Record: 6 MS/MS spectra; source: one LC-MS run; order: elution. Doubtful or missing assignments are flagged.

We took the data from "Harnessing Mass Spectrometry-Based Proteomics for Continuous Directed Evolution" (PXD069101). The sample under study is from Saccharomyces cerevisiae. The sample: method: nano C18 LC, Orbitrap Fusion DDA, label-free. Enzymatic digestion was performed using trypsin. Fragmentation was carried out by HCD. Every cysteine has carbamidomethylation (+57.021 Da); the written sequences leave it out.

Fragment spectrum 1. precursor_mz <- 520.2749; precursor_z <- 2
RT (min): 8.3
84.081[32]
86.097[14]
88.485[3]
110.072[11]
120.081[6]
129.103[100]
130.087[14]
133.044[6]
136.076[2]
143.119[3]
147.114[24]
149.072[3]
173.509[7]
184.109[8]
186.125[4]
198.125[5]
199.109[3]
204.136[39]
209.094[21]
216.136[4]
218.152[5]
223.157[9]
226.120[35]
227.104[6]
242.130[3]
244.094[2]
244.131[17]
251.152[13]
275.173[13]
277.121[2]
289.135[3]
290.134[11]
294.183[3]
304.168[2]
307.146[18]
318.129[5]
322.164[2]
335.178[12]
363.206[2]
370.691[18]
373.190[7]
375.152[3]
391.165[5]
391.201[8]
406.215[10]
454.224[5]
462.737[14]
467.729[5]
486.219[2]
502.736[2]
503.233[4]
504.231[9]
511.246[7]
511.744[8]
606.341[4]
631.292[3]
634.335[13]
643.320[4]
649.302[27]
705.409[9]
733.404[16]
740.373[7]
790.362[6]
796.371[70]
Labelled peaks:
* 147.114 = y1 +K
* 307.146 = y2 +C
* 406.215 = y3 +V
* 634.335 = b5
* 733.404 = b6 +V
* 129.103 = y1-H2O
* 130.087 = y1-NH3
* 289.135 = y2-H2O
* 606.341 = a5
* 705.409 = a6
* 84.081 = Imm-K-NH3
* 86.097 = Imm-L/I
* 133.044 = Imm-C(cam)
* 136.076 = Imm-Y
Interpretation: RYSNLVCK - very low, 30%; else none of these - medium, 70%

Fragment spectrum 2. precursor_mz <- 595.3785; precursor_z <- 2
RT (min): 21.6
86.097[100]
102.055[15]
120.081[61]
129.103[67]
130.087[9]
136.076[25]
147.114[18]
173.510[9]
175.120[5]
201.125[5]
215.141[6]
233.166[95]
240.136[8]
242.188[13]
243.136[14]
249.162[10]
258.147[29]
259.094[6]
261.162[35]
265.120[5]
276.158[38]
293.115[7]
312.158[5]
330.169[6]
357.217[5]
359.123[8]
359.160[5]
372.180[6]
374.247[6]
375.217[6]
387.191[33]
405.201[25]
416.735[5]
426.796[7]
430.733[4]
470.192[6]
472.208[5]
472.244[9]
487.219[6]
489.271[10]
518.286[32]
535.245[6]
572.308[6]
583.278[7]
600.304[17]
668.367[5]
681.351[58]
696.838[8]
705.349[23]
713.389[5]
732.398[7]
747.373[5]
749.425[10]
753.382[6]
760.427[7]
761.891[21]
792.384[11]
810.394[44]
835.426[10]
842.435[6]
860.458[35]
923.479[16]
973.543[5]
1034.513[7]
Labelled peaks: none made
Interpretation: not identified

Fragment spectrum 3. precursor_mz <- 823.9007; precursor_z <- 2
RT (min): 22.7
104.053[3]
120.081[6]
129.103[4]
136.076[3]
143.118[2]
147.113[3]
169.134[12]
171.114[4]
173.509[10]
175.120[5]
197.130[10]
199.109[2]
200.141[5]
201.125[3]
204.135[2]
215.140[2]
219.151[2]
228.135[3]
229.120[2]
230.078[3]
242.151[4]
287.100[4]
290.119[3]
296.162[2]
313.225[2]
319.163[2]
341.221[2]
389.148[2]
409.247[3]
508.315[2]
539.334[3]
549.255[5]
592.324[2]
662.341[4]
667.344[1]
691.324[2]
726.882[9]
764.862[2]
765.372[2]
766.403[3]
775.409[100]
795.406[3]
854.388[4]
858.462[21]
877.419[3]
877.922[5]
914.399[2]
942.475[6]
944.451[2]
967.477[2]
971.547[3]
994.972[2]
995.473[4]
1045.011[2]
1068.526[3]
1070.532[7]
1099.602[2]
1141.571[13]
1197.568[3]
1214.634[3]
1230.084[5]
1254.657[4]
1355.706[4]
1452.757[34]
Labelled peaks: none made
Interpretation: unknown

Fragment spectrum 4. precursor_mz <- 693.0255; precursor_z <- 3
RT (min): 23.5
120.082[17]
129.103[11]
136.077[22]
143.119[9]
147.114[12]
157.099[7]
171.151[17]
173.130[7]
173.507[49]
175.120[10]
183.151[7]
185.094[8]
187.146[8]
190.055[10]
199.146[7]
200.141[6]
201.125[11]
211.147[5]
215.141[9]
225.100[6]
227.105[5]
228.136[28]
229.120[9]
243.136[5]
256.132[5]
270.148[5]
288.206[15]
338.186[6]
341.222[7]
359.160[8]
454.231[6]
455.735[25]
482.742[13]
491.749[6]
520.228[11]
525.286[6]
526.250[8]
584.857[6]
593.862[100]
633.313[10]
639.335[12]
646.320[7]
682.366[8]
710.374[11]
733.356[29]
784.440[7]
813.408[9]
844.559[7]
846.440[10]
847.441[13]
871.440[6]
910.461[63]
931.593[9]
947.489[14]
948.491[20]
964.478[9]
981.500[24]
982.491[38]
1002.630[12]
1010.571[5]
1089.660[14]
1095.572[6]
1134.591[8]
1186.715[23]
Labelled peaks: none made
Interpretation: unassigned

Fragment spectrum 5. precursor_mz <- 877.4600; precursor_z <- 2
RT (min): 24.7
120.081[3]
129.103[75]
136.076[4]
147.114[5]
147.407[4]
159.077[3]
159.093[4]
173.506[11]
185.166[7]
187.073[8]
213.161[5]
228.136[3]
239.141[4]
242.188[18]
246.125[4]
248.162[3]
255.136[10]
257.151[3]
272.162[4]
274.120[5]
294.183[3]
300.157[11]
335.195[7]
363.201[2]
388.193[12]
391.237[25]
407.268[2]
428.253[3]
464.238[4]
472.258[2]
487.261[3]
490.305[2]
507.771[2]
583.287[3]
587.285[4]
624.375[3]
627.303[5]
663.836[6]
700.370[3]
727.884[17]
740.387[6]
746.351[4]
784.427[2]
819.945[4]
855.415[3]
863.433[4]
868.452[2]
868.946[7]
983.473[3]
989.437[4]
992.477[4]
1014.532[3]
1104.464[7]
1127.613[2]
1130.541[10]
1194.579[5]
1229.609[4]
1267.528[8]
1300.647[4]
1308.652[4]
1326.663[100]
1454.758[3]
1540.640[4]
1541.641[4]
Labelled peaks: none made
Interpretation: unknown

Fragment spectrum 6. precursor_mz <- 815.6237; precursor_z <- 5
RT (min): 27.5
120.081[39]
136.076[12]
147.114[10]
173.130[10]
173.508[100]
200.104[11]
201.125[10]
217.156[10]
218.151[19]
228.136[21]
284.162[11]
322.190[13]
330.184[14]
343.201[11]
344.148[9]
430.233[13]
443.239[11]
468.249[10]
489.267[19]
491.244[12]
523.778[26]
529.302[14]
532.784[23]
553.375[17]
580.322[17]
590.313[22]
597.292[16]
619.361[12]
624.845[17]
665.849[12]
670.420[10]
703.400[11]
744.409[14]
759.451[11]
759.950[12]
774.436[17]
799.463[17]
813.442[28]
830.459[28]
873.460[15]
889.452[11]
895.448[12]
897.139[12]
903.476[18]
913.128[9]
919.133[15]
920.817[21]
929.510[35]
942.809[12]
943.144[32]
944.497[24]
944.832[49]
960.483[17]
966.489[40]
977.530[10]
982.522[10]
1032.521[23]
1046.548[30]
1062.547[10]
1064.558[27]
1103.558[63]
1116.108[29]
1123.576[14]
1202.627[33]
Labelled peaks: none made
Interpretation: no confident match